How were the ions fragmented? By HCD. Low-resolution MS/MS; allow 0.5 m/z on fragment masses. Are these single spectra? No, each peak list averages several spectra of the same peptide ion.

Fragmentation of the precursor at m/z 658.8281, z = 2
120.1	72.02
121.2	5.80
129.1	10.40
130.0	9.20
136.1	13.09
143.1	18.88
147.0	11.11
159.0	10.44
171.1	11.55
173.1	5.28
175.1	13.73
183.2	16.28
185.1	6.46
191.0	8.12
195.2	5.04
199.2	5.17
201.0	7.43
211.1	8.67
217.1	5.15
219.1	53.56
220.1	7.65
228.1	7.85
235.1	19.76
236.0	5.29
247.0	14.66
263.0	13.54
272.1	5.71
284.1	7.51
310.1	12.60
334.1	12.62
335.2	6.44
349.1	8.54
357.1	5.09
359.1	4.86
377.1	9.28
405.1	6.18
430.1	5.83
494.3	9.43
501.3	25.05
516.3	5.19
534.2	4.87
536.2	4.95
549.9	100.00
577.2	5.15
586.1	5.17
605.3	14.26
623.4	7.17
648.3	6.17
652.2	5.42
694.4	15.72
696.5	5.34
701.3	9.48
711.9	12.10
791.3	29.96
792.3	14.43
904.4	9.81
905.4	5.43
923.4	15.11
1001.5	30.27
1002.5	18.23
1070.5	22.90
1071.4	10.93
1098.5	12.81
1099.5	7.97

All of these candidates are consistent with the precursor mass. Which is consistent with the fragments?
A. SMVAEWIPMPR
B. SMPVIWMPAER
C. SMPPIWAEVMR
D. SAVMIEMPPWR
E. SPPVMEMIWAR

C, sequence SMPPIWAEVMR. Matches (b and y ions) = 5 for A, 6 for B, 12 for C, 2 for D and 3 for E.

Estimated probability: 99%
Fragment matches:
159.0 → imm W
175.1 → y1
191.0 → a2
201.0 → b2-18
219.1 → b2
405.1 → y3
501.3 → y8^2
516.3 → y4-18
534.2 → y4
549.9 → y9^2
605.3 → y5
791.3 → y6
792.3 → y6 iso1
904.4 → y7
905.4 → y7 iso1
1001.5 → y8
1002.5 → y8 iso1
1098.5 → y9
1099.5 → y9 iso1